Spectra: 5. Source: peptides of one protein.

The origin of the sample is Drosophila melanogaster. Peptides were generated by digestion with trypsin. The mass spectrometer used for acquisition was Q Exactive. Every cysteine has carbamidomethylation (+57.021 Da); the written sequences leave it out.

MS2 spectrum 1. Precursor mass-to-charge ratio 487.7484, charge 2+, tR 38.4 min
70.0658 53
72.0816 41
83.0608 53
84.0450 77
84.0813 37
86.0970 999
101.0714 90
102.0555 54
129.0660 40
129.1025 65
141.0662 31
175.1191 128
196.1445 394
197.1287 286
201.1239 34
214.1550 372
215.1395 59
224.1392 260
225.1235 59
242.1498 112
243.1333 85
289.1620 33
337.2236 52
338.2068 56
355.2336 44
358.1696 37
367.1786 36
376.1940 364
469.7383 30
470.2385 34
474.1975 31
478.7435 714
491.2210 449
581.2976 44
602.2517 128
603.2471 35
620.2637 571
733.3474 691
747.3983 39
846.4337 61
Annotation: 175.12 -> y1 +R | 289.16 -> y2 +N | 376.19 -> y3 +S | 491.22 -> y4 +D | 620.26 -> y5 +E | 733.35 -> y6 +L | 367.18 -> y6++ | 846.43 -> y7 +L | 242.15 -> b2 +QL | 355.23 -> b3 +L | 474.20 -> y4-NH3 | 602.25 -> y5-H2O | 358.17 -> y6-H2O++ | 224.14 -> b2-H2O | 225.12 -> b2-NH3 | 337.22 -> b3-H2O | 338.21 -> b3-NH3 | 581.30 -> b5-H2O | 101.07 -> a1 | 214.16 -> a2 | 478.74 -> precursor-H2O++ | 215.14 -> internal LE-CO | 243.13 -> internal LE | 84.05 -> imm. E-H2O | 86.10 -> imm. L/I | 102.06 -> imm. E
Proposed peptides:
* QLLEDSNR - 0.99

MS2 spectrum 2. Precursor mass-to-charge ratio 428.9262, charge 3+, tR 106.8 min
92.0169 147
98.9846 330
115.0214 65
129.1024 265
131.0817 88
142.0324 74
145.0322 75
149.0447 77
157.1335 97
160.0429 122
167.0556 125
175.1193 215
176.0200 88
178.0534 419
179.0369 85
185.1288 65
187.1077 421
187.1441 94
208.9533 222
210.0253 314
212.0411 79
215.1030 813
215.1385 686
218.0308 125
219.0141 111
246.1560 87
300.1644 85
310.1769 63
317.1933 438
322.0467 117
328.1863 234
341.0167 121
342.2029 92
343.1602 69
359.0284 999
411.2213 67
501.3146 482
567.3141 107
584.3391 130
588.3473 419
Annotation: 175.12 -> y1 +R | 246.16 -> y2 +A | 317.19 -> y3 +A | 501.31 -> y5 +AL | 588.35 -> y6 +S | 584.34 -> b5 | 300.16 -> y3-NH3 | 567.31 -> b5-NH3 | 343.16 -> internal LDN
Proposed peptides:
* LKLDNLSALAAR - 0.99

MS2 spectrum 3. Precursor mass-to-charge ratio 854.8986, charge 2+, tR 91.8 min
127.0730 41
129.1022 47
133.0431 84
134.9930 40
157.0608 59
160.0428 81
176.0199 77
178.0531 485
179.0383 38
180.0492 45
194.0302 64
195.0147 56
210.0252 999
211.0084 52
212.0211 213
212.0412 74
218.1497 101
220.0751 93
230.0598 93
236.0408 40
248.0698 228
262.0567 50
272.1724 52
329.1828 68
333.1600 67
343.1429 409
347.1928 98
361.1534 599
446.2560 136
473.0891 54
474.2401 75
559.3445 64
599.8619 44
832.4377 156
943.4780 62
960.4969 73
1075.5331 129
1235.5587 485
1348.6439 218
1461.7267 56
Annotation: 218.15 -> y2 +AK | 347.19 -> y3 +E | 446.26 -> y4 +V | 559.34 -> y5 +L | 832.44 -> y8 +GSE | 960.50 -> y9 +Q | 1075.53 -> y10 +D | 1235.56 -> y11 +C | 1348.64 -> y12 +I | 1461.73 -> y13 +L | 248.07 -> b2 +CS | 361.15 -> b3 +L | 474.24 -> b4 +I | 129.10 -> y1-H2O | 329.18 -> y3-H2O | 943.48 -> y9-NH3 | 230.06 -> b2-H2O | 343.14 -> b3-H2O | 133.04 -> a1 | 220.08 -> a2 | 333.16 -> a3
Proposed peptides:
* CSLICDQGSELVEAK - 0.99

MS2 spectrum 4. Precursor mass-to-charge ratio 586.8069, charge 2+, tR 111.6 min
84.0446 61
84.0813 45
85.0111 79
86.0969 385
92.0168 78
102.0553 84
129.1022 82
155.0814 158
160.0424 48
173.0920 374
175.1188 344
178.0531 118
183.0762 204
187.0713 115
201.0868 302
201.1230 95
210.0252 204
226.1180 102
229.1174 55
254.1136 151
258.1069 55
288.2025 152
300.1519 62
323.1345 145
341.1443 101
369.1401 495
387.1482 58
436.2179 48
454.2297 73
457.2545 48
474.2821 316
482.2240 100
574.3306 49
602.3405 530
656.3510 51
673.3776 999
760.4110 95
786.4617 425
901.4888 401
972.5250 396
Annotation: 175.12 -> y1 +R | 288.20 -> y2 +I | 474.28 -> y3 +W | 602.34 -> y4 +Q | 673.38 -> y5 +A | 786.46 -> y6 +L | 901.49 -> y7 +D | 972.53 -> y8 +A | 201.09 -> b2 +EA | 387.15 -> b4 +AD | 457.25 -> y3-NH3 | 656.35 -> y5-NH3 | 183.08 -> b2-H2O | 254.11 -> b3-H2O | 369.14 -> b4-H2O | 482.22 -> b5-H2O | 102.06 -> a1 | 173.09 -> a2 | 187.07 -> internal AD | 201.12 -> internal DL-CO | 229.12 -> internal DL | 258.11 -> internal AAD | 84.04 -> imm. E-H2O | 86.10 -> imm. L/I
Proposed peptides:
* EAADLAQWIR - 0.99

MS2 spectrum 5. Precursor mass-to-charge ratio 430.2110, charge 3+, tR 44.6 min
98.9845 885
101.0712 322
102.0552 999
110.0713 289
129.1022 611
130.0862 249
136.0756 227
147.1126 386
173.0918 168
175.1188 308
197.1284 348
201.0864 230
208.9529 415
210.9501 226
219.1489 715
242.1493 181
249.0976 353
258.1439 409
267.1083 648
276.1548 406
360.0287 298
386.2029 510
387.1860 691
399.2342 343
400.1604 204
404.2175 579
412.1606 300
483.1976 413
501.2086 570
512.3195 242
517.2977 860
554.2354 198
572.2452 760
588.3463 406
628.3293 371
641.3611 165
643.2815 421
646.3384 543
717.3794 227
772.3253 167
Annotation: 147.11 -> y1 +K | 276.15 -> y2 +E | 404.22 -> y3 +Q | 517.30 -> y4 +I | 646.34 -> y5 +E | 717.38 -> y6 +A | 267.11 -> b2 +EH | 501.21 -> b4 +YA | 572.25 -> b5 +A | 643.28 -> b6 +A | 772.33 -> b7 +E | 129.10 -> y1-H2O | 130.09 -> y1-NH3 | 258.14 -> y2-H2O | 386.20 -> y3-H2O | 387.19 -> y3-NH3 | 628.33 -> y5-H2O | 249.10 -> b2-H2O | 412.16 -> b3-H2O | 483.20 -> b4-H2O | 554.24 -> b5-H2O | 102.06 -> a1 | 173.09 -> internal AE-CO | 201.09 -> internal AE | 242.15 -> internal IQ | 101.07 -> imm. Q | 110.07 -> imm. H | 136.08 -> imm. Y
Proposed peptides:
* EHYAAAEIQEK - 0.99

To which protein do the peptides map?
Spectrin alpha chain (alpha-Spec, P13395).